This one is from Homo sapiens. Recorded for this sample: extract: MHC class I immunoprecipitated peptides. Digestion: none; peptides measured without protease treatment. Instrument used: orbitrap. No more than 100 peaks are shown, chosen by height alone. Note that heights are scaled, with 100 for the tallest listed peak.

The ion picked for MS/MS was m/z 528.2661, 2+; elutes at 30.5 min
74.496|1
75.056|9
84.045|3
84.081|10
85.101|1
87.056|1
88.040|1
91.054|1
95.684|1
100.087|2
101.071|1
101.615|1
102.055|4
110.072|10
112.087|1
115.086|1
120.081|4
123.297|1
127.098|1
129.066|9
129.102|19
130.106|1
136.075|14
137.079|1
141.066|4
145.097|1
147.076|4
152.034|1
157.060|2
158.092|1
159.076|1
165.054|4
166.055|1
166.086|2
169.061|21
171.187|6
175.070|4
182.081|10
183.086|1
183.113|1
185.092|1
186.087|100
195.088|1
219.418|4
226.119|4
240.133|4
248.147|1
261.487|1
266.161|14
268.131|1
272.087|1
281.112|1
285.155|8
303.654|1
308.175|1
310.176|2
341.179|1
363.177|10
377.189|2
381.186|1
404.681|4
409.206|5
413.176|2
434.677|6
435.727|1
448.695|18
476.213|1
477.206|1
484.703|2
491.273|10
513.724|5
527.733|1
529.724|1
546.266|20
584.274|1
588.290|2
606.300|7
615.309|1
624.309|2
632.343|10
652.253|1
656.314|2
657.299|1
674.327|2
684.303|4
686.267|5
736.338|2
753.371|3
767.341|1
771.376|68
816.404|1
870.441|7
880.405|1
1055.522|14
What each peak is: 166.086: y1 | 281.112: y2 | 409.206: y3 | 546.266: y4 | 674.327: y5 | 771.376: y6 | 870.441: y7 | 435.727: y7²⁺ | 186.087: b2 | 285.155: b3 | 656.314: y5-H2O | 657.299: y5-NH3 | 753.371: y6-H2O | 377.189: y6-H2O²⁺ | 169.061: b2-NH3 | 268.131: b3-NH3 | 158.092: a2 | 1055.522: parent | 226.119: internal PQ | 266.161: internal HK | 363.177: internal PQH | 381.186: internal HKD | 491.273: internal PQHK | 606.300: internal PQHKD | 84.045: immonium Q-NH3 | 84.081: immonium K-NH3 | 88.040: immonium D | 101.071: immonium Q | 110.072: immonium H | 120.081: immonium F
Potential peptides:
1) GQVPQHKDF [99%]
Modified residues: none
Chemical formula: C47H70N14O14
Mass error: -1.8 ppm
Matched intensity: 64%
Bond coverage: 7 of 8
Source protein: Sterol 26-hydroxylase, mitochondrial (CYP27A1, Q02318)
Species: Homo sapiens